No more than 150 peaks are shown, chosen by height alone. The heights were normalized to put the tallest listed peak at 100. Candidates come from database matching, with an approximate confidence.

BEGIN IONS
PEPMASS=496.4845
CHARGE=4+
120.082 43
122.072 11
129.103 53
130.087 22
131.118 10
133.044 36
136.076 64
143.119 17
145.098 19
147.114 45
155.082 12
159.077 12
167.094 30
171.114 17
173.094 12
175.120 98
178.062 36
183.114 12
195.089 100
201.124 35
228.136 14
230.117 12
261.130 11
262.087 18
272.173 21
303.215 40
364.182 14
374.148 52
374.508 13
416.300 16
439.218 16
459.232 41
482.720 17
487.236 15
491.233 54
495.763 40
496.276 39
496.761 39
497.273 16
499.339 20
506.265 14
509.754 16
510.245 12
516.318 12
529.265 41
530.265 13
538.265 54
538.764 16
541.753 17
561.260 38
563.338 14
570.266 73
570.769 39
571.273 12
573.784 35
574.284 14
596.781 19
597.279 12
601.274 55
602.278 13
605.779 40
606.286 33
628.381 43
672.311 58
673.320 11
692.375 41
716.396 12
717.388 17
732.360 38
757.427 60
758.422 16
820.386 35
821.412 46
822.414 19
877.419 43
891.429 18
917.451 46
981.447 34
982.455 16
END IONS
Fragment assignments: y(1) +R (175.120) | y(2) +K (303.215) | y(3) +I (416.300) | y(4) +M(+15.99) (563.338) | y(5) +E (692.375) | y(6) +E (821.412) | y(7) +C(+57.02) (981.447) | y(7)(2+) (491.233) | y(8)(2+) +T (541.753) | y(9)(2+) +G (570.266) | y(10)(2+) +A (605.779) | b(3) +GH(+15.99)Y (374.148) | b(4) +L (487.236) | b(5) +N (601.274) | b(6) +A (672.311) | y(4)-CH4SO (499.339) | y(5)-CH4SO (628.381) | y(6)-CH4SO (757.427) | y(7)-CH4SO (917.451) | y(7)-CH4SO(2+) (459.232) | y(7)-NH3(2+) (482.720) | y(8)-CH4SO(2+) (509.754) | y(9)-CH4SO(2+) (538.265) | y(9)-H2O(2+) (561.260) | y(10)-CH4SO(2+) (573.784) | y(10)-H2O(2+) (596.781) | immonium C(cam) (133.044) | immonium Y (136.076) | y(9)-CH4SO(2+) M+1 (538.764) | y(9)(2+) M+1 (570.769) | y(9)(2+) M+2 (571.273) | y(10)-CH4SO(2+) M+1 (574.284) | y(10)-H2O(2+) M+1 (597.279) | b(5) M+1 (602.278) | y(10)(2+) M+1 (606.286) | b(6) M+1 (673.320) | y(6) M+1 (822.414) | y(7) M+1 (982.455)
Peptide call: GH(+15.99)YLNATAGTC(+57.02)EEM(+15.99)IKR
Assignment confidence: 15%
Not ruled out: GH(+15.99)YLNATAGTC(+57.02)EEM(+15.99)LKR, 15%
Leucine and isoleucine cannot be told apart here.

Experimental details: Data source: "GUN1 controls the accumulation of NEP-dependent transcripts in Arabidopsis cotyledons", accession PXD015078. Sample origin: Arabidopsis thaliana. Experimental condition: strain: Col-0; genotype: wild type; material: seedlings (cotyledons); treatment: none (no lincomycin); time: 6 days after sowing; extract: soluble protein fraction. Enzymatic digestion was performed using trypsin. Data were collected on Q Exactive.